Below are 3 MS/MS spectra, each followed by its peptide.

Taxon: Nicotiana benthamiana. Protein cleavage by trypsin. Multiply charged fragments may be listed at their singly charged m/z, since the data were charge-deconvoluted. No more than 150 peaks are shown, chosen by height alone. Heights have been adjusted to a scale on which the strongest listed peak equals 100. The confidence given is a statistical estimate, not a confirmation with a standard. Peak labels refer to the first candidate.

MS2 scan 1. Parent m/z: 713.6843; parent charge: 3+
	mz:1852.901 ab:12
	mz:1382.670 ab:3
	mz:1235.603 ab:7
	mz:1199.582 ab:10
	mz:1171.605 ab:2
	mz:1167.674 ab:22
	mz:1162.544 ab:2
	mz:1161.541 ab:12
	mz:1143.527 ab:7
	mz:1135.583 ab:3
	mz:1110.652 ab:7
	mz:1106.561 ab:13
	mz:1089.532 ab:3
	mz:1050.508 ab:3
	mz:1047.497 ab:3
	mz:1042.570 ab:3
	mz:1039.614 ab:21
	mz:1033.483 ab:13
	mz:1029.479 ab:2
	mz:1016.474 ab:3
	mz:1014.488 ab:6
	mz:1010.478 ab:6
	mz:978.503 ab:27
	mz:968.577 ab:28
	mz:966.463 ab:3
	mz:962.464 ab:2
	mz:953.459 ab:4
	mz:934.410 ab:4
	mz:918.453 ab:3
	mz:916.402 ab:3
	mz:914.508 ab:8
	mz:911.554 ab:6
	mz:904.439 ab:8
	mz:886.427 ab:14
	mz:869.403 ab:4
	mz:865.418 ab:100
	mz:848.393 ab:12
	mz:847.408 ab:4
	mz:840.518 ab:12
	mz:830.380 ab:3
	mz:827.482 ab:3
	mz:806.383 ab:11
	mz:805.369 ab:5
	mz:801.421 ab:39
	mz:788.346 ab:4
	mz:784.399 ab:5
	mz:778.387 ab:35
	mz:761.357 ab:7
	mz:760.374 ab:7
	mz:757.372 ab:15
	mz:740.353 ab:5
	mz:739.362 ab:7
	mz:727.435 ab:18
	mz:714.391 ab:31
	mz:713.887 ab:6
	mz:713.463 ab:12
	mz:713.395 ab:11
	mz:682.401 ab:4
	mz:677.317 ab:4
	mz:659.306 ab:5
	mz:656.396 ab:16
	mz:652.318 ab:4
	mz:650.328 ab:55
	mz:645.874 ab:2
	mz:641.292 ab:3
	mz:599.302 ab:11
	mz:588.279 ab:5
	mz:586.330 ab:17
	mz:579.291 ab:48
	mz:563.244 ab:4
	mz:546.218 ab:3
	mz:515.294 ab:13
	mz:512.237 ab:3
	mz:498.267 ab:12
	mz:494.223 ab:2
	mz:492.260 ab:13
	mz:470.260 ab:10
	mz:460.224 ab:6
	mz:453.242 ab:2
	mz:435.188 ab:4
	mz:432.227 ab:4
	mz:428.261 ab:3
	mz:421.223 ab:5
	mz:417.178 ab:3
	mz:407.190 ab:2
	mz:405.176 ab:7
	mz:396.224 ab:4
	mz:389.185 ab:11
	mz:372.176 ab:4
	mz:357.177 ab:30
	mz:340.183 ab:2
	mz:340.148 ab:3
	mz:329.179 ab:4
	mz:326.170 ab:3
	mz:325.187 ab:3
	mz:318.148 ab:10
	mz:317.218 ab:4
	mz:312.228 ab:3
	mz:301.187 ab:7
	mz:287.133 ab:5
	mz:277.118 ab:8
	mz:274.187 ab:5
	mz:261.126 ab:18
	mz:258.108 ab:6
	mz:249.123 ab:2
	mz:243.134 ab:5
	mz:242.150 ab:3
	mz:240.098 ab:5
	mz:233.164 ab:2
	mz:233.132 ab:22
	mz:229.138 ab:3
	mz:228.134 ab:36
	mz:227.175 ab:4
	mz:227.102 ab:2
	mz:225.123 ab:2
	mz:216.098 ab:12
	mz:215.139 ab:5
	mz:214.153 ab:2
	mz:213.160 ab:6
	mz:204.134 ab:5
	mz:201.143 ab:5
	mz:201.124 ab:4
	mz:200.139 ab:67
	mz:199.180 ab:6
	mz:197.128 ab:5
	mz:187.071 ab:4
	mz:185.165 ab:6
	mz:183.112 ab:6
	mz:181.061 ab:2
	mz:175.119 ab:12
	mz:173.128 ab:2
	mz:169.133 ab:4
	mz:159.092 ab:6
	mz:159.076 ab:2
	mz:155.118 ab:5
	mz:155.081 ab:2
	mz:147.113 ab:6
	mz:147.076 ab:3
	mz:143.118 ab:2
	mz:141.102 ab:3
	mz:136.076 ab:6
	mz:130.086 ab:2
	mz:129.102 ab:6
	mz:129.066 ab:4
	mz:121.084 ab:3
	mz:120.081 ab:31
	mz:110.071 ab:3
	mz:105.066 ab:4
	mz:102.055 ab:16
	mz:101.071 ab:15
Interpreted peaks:
- 101.07: imm. Q
- 102.06: imm. E
- 120.08: imm. F
- 121.08: imm. F isotope
- 159.08: internal-GT
- 173.13: internal-IS-CO
- 175.12: y1
- 183.11: internal-IS-H2O
- 187.07: internal-EG
- 200.14: a2
- 201.12: internal-IS
- 201.14: a2 isotope
- 214.15: internal-QI-CO
- 215.14: internal-IE-CO
- 216.10: internal-SQ
- 225.12: internal-IE-H2O
- 228.13: b2
- 229.14: b2 isotope
- 240.10: internal-EQ-H2O
- 242.15: internal-QI
- 243.13: internal-IE
- 249.12: internal-TF
- 258.11: internal-EQ
- 274.19: y2
- 277.12: internal-FE
- 287.13: internal-SQA
- 318.15: internal-AM(+15.99)V
- 329.18: a3
- 340.15: b3-NH3
- 357.18: b3
- 372.18: internal-ELE
- 405.18: internal-FEQ
- 421.22: y3
- 428.26: y4-CH4SO
- 435.19: internal-EGTF
- 470.26: b4
- 492.26: y4
- 515.29: y5-CH4SO
- 579.29: y5
- 586.33: y6-CH4SO
- 599.30: b5
- 650.33: y6
- 714.39: y7-CH4SO
- 739.36: b7-H2O
- 757.37: b7
- 760.37: y7-H2O
- 761.36: y7-NH3
- 778.39: y7
- 801.42: y8-CH4SO
- 847.41: y8-H2O
- 848.39: y8-NH3
- 865.42: y8
- 886.43: b8-H2O
- 904.44: b8
- 914.51: y9-CH4SO
- 978.50: y9
- 1033.48: b9
- 1089.53: y10-NH3
- 1106.56: y10
- 1143.53: b10-H2O
- 1161.54: b10
- 1162.54: b10 isotope
- 1171.61: y11-CH4SO
- 1235.60: y11
- 1382.67: y12
Sequences that fit:
1. NIELEGTFEQISQASAM(+15.99)VR - 99%
Mods: oxidation on M17 | Calculated monoisotopic mass: 2138.0314 Da | Cleavages seen: 16 of 18

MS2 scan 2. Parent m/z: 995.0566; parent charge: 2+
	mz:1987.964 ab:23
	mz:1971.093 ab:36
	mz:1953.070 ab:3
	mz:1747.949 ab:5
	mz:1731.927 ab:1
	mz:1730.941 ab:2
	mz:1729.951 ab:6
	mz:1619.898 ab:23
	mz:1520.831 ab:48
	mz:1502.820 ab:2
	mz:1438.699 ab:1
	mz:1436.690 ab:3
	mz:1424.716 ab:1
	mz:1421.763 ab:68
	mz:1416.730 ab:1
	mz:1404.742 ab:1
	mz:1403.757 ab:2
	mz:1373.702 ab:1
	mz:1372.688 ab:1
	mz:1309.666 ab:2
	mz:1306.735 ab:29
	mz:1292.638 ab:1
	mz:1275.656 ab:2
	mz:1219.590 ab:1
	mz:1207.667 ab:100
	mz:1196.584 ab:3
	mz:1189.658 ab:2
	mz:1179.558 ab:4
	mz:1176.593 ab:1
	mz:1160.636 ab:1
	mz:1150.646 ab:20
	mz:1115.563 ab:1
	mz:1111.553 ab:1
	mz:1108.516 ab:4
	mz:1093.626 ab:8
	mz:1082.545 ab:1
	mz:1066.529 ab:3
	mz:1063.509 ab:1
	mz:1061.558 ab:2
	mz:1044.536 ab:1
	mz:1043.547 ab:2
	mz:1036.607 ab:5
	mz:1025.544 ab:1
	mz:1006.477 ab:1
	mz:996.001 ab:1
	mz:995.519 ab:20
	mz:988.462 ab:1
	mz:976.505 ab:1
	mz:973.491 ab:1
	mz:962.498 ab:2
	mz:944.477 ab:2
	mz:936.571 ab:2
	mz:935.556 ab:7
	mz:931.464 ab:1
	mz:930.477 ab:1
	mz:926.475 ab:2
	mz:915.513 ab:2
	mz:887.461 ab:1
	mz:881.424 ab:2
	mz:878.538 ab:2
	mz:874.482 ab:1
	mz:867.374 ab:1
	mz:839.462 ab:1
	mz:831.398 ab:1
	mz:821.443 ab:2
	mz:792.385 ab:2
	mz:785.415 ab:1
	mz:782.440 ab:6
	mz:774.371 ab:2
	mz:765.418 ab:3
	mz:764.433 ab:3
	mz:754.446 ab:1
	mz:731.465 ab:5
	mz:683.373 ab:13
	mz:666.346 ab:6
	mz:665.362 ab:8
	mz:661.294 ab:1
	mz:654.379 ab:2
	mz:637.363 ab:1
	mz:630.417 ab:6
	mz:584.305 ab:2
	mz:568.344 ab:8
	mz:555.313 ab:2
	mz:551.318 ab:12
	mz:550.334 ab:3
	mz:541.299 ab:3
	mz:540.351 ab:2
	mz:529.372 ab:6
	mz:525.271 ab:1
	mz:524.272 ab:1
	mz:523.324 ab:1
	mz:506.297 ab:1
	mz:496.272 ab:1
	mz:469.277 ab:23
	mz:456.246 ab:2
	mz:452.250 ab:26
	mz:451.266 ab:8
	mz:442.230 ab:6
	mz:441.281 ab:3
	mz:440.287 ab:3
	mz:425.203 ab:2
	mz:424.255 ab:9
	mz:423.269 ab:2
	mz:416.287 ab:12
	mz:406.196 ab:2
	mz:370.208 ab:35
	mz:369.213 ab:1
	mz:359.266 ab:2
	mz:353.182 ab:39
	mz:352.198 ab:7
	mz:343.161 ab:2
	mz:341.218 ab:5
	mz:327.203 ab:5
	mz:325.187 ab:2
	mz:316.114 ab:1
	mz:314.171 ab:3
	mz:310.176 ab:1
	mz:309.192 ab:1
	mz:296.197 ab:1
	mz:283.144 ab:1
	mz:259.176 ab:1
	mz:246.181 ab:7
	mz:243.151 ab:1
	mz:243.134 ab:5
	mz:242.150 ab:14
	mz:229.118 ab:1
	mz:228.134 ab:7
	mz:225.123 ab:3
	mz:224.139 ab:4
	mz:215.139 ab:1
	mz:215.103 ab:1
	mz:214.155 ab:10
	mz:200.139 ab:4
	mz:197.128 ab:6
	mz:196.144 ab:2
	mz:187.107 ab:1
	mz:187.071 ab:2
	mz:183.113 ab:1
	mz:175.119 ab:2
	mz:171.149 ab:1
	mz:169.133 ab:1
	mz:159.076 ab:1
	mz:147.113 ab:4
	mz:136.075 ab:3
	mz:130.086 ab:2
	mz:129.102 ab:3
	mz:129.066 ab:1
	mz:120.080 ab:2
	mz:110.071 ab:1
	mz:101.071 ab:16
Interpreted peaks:
- 101.07: a1
- 120.08: imm. F
- 129.10: y1-H2O
- 130.09: y1-NH3
- 147.11: y1
- 159.08: internal-GT
- 187.11: internal-VD-CO
- 197.13: internal-TL-H2O
- 200.14: internal-QV-CO
- 214.16: a2
- 215.10: internal-VD
- 215.14: internal-TL
- 224.14: b2-H2O
- 225.12: b2-NH3
- 228.13: internal-QV
- 242.15: b2
- 243.15: b2 isotope
- 246.18: y2
- 314.17: internal-VVD
- 327.20: internal-QVV
- 341.22: internal-LQV
- 352.20: b3-H2O
- 353.18: b3-NH3
- 359.27: y3
- 370.21: b3
- 416.29: y4
- 440.29: internal-LQVV
- 441.28: a4
- 442.23: internal-QVVD
- 451.27: b4-H2O
- 452.25: b4-NH3
- 469.28: b4
- 529.37: y5
- 540.35: a5
- 550.33: b5-H2O
- 551.32: b5-NH3
- 568.34: b5
- 630.42: y6
- 665.36: b6-H2O
- 666.35: b6-NH3
- 683.37: b6
- 731.47: y7
- 754.45: a7
- 764.43: b7-H2O
- 765.42: b7-NH3
- 782.44: b7
- 839.46: b8
- 874.48: y18(2+)
- 878.54: y8
- 935.56: y9
- 1036.61: y10
- 1093.63: y11
- 1150.65: y12
- 1189.66: y13-H2O
- 1207.67: y13
- 1306.74: y14
- 1403.76: y15-H2O
- 1404.74: y15-NH3
- 1421.76: y15
- 1502.82: y16-H2O
- 1520.83: y16
- 1619.90: y17
- 1729.95: y18-H2O
- 1730.94: y18-H2O isotope
- 1747.95: y18
Sequences that fit:
1. QLQVVDVGGGTGFTTLGIVK - 99%
Mods: none | Calculated monoisotopic mass: 1988.0942 Da | Cleavages seen: 18 of 19

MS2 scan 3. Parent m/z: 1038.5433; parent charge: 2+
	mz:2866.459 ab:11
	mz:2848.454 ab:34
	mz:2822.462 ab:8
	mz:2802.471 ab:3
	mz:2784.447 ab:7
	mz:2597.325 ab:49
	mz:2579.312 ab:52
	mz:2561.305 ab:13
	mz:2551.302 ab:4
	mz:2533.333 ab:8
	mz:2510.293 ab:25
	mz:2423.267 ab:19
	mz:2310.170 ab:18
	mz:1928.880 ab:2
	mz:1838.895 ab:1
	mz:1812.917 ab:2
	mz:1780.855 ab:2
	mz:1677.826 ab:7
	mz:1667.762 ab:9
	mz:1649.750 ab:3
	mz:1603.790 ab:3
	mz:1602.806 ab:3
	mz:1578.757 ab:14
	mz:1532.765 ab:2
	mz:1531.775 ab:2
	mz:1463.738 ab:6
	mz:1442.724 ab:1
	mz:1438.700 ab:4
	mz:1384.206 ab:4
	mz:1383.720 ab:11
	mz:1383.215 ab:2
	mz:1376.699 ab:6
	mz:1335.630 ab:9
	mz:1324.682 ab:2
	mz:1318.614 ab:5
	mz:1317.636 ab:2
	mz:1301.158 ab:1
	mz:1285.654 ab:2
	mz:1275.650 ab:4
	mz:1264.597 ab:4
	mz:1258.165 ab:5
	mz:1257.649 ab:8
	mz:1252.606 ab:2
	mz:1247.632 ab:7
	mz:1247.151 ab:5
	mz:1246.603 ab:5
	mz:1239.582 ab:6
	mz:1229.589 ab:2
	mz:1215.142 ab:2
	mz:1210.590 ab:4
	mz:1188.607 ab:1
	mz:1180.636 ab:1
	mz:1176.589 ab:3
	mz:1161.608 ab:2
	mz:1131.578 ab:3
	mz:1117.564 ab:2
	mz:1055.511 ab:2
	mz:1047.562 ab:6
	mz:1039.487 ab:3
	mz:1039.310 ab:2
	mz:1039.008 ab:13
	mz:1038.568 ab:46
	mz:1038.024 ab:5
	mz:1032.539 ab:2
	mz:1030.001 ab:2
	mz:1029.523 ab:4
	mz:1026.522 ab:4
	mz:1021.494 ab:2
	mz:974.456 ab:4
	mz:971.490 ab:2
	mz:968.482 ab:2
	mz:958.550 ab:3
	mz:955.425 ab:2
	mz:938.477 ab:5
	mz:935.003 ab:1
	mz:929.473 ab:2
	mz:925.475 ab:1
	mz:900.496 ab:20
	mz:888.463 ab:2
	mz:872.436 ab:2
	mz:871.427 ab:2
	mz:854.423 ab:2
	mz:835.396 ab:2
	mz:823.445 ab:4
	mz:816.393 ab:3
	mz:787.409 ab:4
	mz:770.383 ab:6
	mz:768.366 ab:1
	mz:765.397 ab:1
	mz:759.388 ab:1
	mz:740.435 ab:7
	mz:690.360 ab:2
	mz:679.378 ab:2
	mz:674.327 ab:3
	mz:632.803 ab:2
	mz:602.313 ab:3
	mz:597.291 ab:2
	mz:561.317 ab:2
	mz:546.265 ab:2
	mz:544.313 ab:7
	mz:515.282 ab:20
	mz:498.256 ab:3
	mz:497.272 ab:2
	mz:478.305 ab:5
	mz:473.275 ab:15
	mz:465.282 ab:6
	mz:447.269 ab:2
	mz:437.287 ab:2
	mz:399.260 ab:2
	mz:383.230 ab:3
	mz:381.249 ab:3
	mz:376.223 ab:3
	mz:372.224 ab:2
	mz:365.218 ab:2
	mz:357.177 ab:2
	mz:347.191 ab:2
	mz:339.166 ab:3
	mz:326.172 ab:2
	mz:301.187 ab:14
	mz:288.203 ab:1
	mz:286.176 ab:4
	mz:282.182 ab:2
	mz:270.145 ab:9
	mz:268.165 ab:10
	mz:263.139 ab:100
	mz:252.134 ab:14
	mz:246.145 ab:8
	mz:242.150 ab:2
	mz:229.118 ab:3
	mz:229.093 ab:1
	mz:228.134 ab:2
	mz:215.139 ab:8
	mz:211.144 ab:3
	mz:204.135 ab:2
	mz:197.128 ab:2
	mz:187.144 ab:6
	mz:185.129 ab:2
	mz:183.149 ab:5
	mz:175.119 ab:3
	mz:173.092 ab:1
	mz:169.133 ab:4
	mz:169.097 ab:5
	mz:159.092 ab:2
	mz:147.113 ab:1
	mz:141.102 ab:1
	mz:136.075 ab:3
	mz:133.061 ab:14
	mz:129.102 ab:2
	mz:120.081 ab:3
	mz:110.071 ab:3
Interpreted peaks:
- 120.08: imm. F
- 175.12: y1
- 185.13: b2
- 268.17: b3-H2O
- 286.18: b3
- 288.20: y2
- 381.25: b4-H2O
- 399.26: b4
- 561.32: y4
- 690.36: y5
- 900.50: y7
- 1029.52: b10
- 1047.56: y8
- 1161.61: y9
- 1176.59: b11
- 1257.65: y10-H2O
- 1275.65: y10
- 1376.70: y11
- 1463.74: y12
- 1578.76: y13
- 1677.83: y14
Sequences that fit:
1. IATIVDSTNNFPLEC(+57.02)IIR - 85%
Mods: carbamidomethylation on C15 | Calculated monoisotopic mass: 2075.0721 Da | Cleavages seen: 14 of 17